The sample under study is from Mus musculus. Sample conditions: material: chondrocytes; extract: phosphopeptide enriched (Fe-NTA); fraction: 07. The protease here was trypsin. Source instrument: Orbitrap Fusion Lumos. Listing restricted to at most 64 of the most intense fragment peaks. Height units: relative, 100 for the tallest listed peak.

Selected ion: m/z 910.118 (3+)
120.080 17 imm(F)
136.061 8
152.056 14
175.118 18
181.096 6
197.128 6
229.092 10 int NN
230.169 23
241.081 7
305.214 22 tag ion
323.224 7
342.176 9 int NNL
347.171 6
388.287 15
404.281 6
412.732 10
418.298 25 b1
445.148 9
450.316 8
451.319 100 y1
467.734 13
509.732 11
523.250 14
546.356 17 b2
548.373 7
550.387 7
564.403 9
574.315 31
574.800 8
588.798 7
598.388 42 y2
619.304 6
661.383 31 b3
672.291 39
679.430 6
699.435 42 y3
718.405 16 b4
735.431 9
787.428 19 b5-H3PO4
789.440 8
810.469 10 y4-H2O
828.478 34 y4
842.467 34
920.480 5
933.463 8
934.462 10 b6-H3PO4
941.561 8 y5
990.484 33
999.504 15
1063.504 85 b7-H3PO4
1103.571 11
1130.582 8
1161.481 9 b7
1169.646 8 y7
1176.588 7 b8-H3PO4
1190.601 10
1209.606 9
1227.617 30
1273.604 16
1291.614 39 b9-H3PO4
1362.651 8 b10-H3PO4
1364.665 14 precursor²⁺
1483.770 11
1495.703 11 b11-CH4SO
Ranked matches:
#1 [+304.2071]-LQDGS[+79.9663]M[+15.9949]EIDAVNNLETFK[+304.2071], probability 99%
Modifications: a TMTpro tag on the N-terminus, phosphorylation on S5, oxidation on M6 and a TMTpro tag on K18; Molecular formula: C102[13C]14H189N24[15N]4O42PS; Monoisotopic mass: 2727.3324 Da; Explained intensity: 54%; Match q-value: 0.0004; Protein: Leukocyte cell-derived chemotaxin 1 (Cnmd, Q9Z1F6); Position in protein: 86-103; Species: Mus musculus; Neutral mass: 2727.332 Da; Order not shown by the fragments: S5-E7, I8-V11